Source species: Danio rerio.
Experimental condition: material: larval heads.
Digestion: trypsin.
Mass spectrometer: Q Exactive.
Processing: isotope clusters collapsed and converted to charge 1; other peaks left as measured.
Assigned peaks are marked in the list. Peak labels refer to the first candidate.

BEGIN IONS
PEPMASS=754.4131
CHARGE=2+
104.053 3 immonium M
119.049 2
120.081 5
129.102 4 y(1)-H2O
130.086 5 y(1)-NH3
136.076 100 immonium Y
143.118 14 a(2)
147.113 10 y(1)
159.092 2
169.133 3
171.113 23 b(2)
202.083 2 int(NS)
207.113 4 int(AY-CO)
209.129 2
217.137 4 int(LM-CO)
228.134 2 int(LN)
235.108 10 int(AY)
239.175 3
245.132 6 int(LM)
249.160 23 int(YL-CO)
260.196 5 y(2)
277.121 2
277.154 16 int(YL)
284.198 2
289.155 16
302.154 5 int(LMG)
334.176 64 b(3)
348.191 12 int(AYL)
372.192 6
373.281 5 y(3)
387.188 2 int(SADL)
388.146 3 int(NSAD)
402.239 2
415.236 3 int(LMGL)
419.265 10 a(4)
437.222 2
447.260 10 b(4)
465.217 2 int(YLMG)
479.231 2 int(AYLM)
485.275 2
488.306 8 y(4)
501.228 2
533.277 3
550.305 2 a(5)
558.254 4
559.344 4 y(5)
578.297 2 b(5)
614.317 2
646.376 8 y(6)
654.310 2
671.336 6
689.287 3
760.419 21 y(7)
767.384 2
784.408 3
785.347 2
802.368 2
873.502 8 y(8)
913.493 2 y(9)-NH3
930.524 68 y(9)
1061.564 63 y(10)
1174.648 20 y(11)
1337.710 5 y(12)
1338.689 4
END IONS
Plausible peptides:
1. VAYLMGLNSADLIK [near certain]
Modified residues: none
Formula: C68H114N16O20S
Error: +0.0 ppm
Explained intensity: 87%
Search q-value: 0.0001
Observed mass: 1506.812 Da